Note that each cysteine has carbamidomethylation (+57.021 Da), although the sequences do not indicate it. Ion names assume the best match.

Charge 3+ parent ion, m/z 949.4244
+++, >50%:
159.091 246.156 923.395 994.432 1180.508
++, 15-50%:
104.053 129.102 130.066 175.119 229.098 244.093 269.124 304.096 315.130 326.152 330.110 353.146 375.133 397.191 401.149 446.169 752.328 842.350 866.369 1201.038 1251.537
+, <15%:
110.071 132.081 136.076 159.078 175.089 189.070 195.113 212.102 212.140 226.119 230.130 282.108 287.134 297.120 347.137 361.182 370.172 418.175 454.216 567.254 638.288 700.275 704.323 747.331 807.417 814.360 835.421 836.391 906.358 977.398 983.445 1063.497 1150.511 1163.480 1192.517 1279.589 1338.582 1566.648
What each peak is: [(994.432, "y9"), (923.395, "y8"), (246.156, "y2"), (159.091, "imm. W"), (1180.508, "y10"), (304.096, "b3"), (315.130, "internal GDAA"), (244.093, "internal GDA"), (104.053, "imm. M"), (175.119, "y1"), (397.191, "internal APPM"), (326.152, "internal PPM"), (446.169, "b5"), (752.328, "y6"), (866.369, "y7"), (375.133, "b4"), (1251.537, "y11"), (269.124, "internal GPN"), (229.098, "internal PM"), (842.350, "b9"), (1201.038, "y23++"), (136.076, "imm. Y"), (361.182, "y3"), (418.175, "a5"), (1192.517, "y23-NH3++"), (1163.480, "y10-NH3"), (906.358, "y8-NH3"), (638.288, "y5"), (1566.648, "y14"), (977.398, "y9-NH3"), (212.102, "internal PN"), (226.119, "internal AGP"), (1338.582, "y12"), (347.137, "a4"), (159.078, "internal SA"), (189.070, "b2"), (814.360, "a9"), (195.113, "internal PP")]
Proposed peptides:
1) MGDAAPPMAGPNGLNNSAWAGNNNYDAR (confidence 90%)
Precursor mass error: +7.6 ppm
Intensity explained: 81%
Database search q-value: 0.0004
Source protein: ATP-dependent RNA helicase ded1 (drh-9, Q9P6U9)

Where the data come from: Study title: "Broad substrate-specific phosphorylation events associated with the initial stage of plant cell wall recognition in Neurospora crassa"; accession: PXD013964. The sample was taken from Neurospora crassa. Conditions of this sample: strain: FGSC 2489; genotype: wild type; medium: Vogel's salts, pre-grown on 2% sucrose; treatment: glucomannodextrins; dose: 2 mM; time: 2 minute. Protein cleavage by trypsin. Data were collected on Q Exactive.